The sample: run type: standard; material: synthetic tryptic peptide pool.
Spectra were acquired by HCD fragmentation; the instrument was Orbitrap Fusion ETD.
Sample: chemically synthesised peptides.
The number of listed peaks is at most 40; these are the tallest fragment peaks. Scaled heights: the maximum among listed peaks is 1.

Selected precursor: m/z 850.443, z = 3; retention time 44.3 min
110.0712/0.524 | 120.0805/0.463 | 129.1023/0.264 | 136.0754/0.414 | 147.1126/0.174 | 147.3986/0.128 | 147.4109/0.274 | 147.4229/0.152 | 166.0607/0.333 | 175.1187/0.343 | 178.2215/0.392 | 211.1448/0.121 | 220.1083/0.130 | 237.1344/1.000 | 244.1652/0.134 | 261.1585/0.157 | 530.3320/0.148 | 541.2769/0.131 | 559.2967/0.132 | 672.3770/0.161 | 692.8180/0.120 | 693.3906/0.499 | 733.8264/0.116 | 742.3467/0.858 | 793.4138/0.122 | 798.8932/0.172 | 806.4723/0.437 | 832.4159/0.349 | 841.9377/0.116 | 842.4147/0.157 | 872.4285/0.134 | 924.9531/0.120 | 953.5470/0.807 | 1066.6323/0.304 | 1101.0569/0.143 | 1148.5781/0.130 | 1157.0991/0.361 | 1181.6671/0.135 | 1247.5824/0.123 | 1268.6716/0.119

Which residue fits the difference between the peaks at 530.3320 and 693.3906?
That is a gap of 163.0586, so it matches tyrosine (Y) (residue mass 163.0633).

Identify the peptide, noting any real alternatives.
1. VHITLHHEEANSDIFLYEILR, very high

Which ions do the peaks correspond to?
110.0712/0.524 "imm(H)" | 120.0805/0.463 "imm(F)" | 129.1023/0.264 "unassigned" | 136.0754/0.414 "imm(Y)" | 147.1126/0.174 "unassigned" | 147.3986/0.128 "unassigned" | 147.4109/0.274 "unassigned" | 147.4229/0.152 "unassigned" | 166.0607/0.333 "unassigned" | 175.1187/0.343 "y_1" | 178.2215/0.392 "unassigned" | 211.1448/0.121 "unassigned" | 220.1083/0.130 "unassigned" | 237.1344/1.000 "b_2" | 244.1652/0.134 "unassigned" | 261.1585/0.157 "int. IF" | 530.3320/0.148 "y_4" | 541.2769/0.131 "unassigned" | 559.2967/0.132 "unassigned" | 672.3770/0.161 "unassigned" | 692.8180/0.120 "unassigned" | 693.3906/0.499 "y_5" | 733.8264/0.116 "b_13-NH3^2" | 742.3467/0.858 "b_13^2" | 793.4138/0.122 "unassigned" | 798.8932/0.172 "b_14^2" | 806.4723/0.437 "y_6" | 832.4159/0.349 "unassigned" | 841.9377/0.116 "unassigned" | 842.4147/0.157 "unassigned" | 872.4285/0.134 "b_15^2" | 924.9531/0.120 "y_15^2" | 953.5470/0.807 "y_7" | 1066.6323/0.304 "y_8" | 1101.0569/0.143 "unassigned" | 1148.5781/0.130 "y_19-NH3^2" | 1157.0991/0.361 "y_19^2" | 1181.6671/0.135 "y_9" | 1247.5824/0.123 "unassigned" | 1268.6716/0.119 "y_10"

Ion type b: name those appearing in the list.
b2, b13, b14 and b15.